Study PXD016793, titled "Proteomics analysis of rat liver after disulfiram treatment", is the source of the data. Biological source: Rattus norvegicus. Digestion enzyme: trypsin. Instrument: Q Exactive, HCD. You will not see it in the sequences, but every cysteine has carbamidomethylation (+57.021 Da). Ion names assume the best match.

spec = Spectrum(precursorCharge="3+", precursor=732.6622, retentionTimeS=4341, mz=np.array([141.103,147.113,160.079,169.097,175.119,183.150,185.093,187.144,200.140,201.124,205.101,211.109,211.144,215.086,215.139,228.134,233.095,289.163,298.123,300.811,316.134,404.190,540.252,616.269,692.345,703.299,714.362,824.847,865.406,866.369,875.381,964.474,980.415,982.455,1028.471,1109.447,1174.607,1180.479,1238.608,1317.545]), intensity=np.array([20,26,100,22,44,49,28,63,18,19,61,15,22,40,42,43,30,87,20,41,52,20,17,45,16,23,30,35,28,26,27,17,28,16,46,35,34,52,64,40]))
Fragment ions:
- y1 +R, 175.12
- y2 +N, 289.16
- y3 +D, 404.19
- y5 +PD, 616.27
- y6 +S, 703.30
- y7 +Y, 866.37
- y8 +N, 980.42
- y9 +E, 1109.45
- y10 +A, 1180.48
- y11 +H, 1317.55
- y14²⁺ +PAY, 824.85
- y15²⁺ +T, 875.38
- y17²⁺ +TL, 982.46
- b2 +MT, 233.10
- b2-H2O, 215.09
- b3-H2O, 316.13
- a2, 205.10
- internal PA-CO, 141.10
- internal PA, 169.10
- internal SP, 185.09
- internal TL-CO, 187.14
- internal TL, 215.14
Putative peptide: MTTLTPAYHAENYSPDDNR, firm, 99%
Formula: C93H138N26O34S
Calculated mass: 2194.9589 Da
Mass error: +2.6 ppm
Intensity explained: 58%
Bonds covered: 13 of 18
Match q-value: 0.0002
From protein: Glutamine-dependent NAD(+) synthetase (Nadsyn1, Q812E8)
Protein's organism: Rattus norvegicus
Precursor neutral mass: 2194.965 Da